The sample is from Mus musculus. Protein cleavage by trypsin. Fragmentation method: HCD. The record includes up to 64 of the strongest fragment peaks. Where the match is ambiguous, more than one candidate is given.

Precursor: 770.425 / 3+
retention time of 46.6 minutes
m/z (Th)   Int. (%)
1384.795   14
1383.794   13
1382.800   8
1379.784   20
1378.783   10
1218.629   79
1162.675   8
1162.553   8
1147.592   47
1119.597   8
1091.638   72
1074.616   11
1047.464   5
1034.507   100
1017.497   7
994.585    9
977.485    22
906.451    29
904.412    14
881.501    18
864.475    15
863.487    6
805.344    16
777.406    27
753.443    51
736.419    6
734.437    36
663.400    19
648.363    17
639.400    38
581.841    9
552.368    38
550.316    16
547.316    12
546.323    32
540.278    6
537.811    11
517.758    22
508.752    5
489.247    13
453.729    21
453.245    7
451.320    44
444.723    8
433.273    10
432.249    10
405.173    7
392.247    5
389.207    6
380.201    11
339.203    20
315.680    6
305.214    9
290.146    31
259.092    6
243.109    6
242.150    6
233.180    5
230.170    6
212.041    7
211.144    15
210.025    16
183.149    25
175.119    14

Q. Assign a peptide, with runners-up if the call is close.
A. [+304.2071]-QNTEEAGLAPLQNSTK[+304.2071] [99%]

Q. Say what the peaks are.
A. 183.149 = int(PL-CO), 211.144 = int(PL), 242.150 = int(LQ), 243.109 = int(QN), 259.092 = int(EE), 305.214 = intact tag, 339.203 = int(PLQ), 432.249 = y5-H2O^2, 433.273 = b1, 451.320 = y1, 453.245 = int(PLQN), 537.811 = y7-NH3^2, 540.278 = int(PLQNS), 546.323 = y7^2, 547.316 = b2, 552.368 = y2, 581.841 = y8^2, 639.400 = y3, 648.363 = b3, 736.419 = y4-NH3, 753.443 = y4, 777.406 = b4, 863.487 = y5-H2O, 864.475 = y5-NH3, 881.501 = y5, 906.451 = b5, 977.485 = b6, 994.585 = y6, 1034.507 = b7, 1074.616 = y7-NH3, 1091.638 = y7, 1119.597 = a8, 1147.592 = b8, 1162.675 = y8, 1218.629 = b9

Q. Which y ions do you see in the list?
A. y1, y2, y3, y4, y5, y6, y7 and y8.

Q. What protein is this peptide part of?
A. Cell division cycle protein 16 homolog (Cdc16, Q8R349), residues 573 to 588.